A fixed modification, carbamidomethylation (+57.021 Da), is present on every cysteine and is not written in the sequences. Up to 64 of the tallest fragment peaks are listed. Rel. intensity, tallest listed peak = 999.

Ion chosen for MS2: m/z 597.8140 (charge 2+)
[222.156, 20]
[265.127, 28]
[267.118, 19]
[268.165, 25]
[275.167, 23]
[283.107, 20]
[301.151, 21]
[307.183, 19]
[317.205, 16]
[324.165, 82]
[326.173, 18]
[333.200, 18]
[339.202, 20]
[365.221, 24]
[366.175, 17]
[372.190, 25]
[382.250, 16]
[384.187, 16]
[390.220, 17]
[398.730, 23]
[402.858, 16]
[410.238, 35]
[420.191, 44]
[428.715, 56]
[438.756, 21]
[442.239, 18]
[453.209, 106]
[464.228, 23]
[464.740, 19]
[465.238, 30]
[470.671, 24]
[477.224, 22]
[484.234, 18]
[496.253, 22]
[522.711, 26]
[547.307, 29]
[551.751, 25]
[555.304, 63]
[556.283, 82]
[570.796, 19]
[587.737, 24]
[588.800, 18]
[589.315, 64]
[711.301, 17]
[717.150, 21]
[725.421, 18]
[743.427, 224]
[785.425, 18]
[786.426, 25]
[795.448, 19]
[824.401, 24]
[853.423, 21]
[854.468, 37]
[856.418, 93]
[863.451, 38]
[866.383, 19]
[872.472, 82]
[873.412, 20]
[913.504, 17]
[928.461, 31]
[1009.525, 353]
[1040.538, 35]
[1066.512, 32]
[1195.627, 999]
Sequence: PGLAATQHSGAGK
Match confidence: 80%
Precursor neutral mass: 1193.613 Da
Interpreted peaks:
[222.156, 20] <unassigned>
[265.127, 28] <unassigned>
[267.118, 19] <unassigned>
[268.165, 25] <b3>
[275.167, 23] <y3>
[283.107, 20] <unassigned>
[301.151, 21] <unassigned>
[307.183, 19] <unassigned>
[317.205, 16] <unassigned>
[324.165, 82] <unassigned>
[326.173, 18] <unassigned>
[333.200, 18] <unassigned>
[339.202, 20] <b4>
[365.221, 24] <unassigned>
[366.175, 17] <unassigned>
[372.190, 25] <unassigned>
[382.250, 16] <unassigned>
[384.187, 16] <y8-H2O++>
[390.220, 17] <unassigned>
[398.730, 23] <unassigned>
[402.858, 16] <unassigned>
[410.238, 35] <b5>
[420.191, 44] <unassigned>
[428.715, 56] <y9++>
[438.756, 21] <unassigned>
[442.239, 18] <unassigned>
[453.209, 106] <unassigned>
[464.228, 23] <y10++>
[464.740, 19] <unassigned>
[465.238, 30] <unassigned>
[470.671, 24] <unassigned>
[477.224, 22] <unassigned>
[484.234, 18] <unassigned>
[496.253, 22] <b11++>
[522.711, 26] <unassigned>
[547.307, 29] <unassigned>
[551.751, 25] <unassigned>
[555.304, 63] <unassigned>
[556.283, 82] <y6>
[570.796, 19] <unassigned>
[587.737, 24] <unassigned>
[588.800, 18] <parent-H2O++>
[589.315, 64] <unassigned>
[711.301, 17] <unassigned>
[717.150, 21] <unassigned>
[725.421, 18] <unassigned>
[743.427, 224] <unassigned>
[785.425, 18] <unassigned>
[786.426, 25] <unassigned>
[795.448, 19] <unassigned>
[824.401, 24] <unassigned>
[853.423, 21] <unassigned>
[854.468, 37] <unassigned>
[856.418, 93] <y9>
[863.451, 38] <b9>
[866.383, 19] <unassigned>
[872.472, 82] <unassigned>
[873.412, 20] <unassigned>
[913.504, 17] <unassigned>
[928.461, 31] <unassigned>
[1009.525, 353] <unassigned>
[1040.538, 35] <y11>
[1066.512, 32] <unassigned>
[1195.627, 999] <unassigned>

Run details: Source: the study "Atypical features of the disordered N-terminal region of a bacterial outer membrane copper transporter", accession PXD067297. Sample organism: Caulobacter vibrioides NA1000. Sample conditions: strain: NA1000; medium: PYE. Protease used: trypsin. The instrument in this experiment was timsTOF Pro.